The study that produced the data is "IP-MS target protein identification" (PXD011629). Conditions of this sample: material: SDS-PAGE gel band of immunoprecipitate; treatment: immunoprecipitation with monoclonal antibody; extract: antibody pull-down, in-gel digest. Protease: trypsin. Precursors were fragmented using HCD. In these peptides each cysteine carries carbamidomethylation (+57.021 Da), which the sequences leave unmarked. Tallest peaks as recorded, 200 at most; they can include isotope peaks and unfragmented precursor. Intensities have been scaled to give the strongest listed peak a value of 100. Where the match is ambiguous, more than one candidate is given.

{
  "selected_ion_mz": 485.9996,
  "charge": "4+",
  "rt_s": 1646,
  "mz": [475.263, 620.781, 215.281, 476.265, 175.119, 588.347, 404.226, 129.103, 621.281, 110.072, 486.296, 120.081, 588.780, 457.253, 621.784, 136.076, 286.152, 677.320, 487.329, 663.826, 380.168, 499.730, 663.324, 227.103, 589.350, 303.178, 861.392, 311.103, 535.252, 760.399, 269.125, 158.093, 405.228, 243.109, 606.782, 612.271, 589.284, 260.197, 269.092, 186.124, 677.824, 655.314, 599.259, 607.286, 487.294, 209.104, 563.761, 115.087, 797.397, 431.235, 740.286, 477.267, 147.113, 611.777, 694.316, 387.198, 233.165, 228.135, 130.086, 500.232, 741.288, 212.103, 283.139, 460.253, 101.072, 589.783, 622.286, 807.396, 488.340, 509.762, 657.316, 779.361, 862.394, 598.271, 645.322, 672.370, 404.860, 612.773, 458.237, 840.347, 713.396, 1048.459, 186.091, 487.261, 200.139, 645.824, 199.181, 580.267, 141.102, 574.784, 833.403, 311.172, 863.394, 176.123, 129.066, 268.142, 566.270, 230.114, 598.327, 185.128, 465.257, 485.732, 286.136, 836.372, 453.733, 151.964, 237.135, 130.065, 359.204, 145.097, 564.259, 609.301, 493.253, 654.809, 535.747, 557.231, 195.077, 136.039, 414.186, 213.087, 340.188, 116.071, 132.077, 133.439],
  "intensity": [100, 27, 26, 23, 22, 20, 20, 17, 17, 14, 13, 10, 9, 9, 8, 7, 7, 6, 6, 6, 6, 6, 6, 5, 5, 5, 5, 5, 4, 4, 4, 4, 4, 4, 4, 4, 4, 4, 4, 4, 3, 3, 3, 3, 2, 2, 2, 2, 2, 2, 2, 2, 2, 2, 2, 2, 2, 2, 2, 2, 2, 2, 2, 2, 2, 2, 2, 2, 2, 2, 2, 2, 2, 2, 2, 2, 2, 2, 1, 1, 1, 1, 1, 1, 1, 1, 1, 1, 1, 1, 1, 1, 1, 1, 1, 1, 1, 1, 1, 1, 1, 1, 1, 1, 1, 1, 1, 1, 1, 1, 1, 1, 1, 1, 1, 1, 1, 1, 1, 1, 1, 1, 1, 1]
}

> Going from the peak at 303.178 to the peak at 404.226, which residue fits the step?
For a gap of 101.048, the match is threonine (T), with residue mass 101.048.

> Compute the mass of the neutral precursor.
1939.969 Da. Working: subtract the proton mass 1.00728 from the m/z, then multiply by 4.

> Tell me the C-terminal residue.
R, arginine.

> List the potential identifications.
KM[Oxidation]EGHYVHAGNIIATQR, near certain

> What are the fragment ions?
y4 475.263, b11++ 620.781, y4 M+1 476.265, y1 175.119, y5 588.347, y3 404.226, b11++ M+1 621.281, imm H 110.072, y4-H2O 457.253, b11++ M+2 621.784, imm Y 136.076, y2-NH3 286.152, b12++ 677.320, int. HAGN 380.168, b8++ 499.730, y5 M+1 589.350, y2 303.178, b7 861.392, b9++ 535.252, y14-NH3++ 760.399, y1-NH3 158.093, y3 M+1 405.228, int. AGN 243.109, b11-NH3++ 612.271, b12++ M+1 677.824, b5 599.259, int. HA 209.104, b10++ 563.761, b7-CH4SO 797.397, y4 M+2 477.267, b11-H2O++ 611.777, y3-NH3 387.198, int. NI 228.135, b8++ M+1 500.232, int. TQ-H2O 212.103, imm Q 101.072, b11++ M+3 622.286, b7 M+1 862.394, b11-NH3++ M+1 612.773, y4-NH3 458.237, int. NI-CO 200.139, a7 833.403, b7 M+2 863.394, y1 M+1 176.123, int. AG 129.066, int. TQ 230.114, int. IA 185.128, int. VH 237.135, b10++ M+1 564.259, b11+++ 414.186

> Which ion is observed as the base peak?
mz=475.263; ion=y4; description=the last 4 residues (ATQR), charge 1+

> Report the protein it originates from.
Large ribosomal subunit protein bL27m (MRPL27, Q9P0M9, Homo sapiens), residues 55 to 71.

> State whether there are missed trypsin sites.
Yes, 1: after K1.